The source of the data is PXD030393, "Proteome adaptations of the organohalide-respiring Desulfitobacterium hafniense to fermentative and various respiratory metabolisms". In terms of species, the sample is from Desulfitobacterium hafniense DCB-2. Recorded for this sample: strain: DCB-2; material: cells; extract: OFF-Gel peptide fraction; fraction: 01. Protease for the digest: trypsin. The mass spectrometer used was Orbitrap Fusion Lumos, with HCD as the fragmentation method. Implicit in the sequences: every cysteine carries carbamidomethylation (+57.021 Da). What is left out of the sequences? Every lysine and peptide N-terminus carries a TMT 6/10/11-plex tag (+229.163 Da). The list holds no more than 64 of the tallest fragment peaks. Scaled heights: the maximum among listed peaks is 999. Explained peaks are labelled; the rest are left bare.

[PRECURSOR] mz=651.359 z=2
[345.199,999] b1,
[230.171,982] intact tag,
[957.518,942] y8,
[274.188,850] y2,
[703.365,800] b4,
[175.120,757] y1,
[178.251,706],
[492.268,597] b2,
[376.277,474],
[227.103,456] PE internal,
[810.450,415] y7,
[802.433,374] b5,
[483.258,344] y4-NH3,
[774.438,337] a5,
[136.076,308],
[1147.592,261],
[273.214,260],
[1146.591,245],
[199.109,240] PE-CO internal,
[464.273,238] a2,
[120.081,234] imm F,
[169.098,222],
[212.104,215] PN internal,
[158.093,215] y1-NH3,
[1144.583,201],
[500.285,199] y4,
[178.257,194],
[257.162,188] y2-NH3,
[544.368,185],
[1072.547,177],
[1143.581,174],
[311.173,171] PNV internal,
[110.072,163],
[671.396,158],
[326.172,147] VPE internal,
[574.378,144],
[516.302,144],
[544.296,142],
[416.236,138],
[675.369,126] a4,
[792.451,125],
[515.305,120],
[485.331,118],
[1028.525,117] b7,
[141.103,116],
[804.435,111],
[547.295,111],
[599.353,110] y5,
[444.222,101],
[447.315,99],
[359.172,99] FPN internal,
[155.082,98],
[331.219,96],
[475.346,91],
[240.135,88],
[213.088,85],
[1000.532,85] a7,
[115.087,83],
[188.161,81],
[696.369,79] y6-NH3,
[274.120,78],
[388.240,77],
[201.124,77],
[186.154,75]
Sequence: DFPNVPEVR
Match confidence: 99%
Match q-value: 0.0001
Species: Desulfitobacterium hafniense